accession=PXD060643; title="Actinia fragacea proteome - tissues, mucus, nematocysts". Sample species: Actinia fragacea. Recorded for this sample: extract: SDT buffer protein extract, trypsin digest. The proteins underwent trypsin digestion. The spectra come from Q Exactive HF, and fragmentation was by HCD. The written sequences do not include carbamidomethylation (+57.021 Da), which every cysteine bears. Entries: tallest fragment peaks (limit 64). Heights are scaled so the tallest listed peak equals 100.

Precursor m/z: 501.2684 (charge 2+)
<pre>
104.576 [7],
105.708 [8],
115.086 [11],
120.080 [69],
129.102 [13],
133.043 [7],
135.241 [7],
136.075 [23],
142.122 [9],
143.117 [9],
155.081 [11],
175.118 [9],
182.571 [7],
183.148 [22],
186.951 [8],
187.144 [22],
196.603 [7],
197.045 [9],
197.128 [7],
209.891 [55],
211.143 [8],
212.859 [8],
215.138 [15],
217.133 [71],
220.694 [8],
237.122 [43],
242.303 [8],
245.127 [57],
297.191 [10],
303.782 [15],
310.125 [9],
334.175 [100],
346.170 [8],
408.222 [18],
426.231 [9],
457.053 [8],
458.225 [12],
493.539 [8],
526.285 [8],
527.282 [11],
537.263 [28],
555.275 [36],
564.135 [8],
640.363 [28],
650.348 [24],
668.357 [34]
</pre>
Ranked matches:
1. ITEGGPLPFA 0.99
PTMs: none | Elemental formula: C47H72N10O14 | Calculated mass: 1000.5229 Da | Precursor mass error: -0.7 ppm | Share of listed intensity explained: 66% | Cleavages seen: 5 of 9 | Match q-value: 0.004 | Stretches of unproven order: I1-T2, E3-G5, F9-A10
Fragment ions:
ion	m/z
y2	237.122
y3	334.175
b2	215.138
b5	458.225
b6	555.275
b7	668.357
b2-H2O	197.128
b6-H2O	537.263
b7-H2O	650.348
a2	187.144
a6	527.282
a7	640.363
int GP	155.081
int PL-CO	183.148
int PL	211.143
int PF-CO	217.133
int PF	245.127
Imm-F	120.080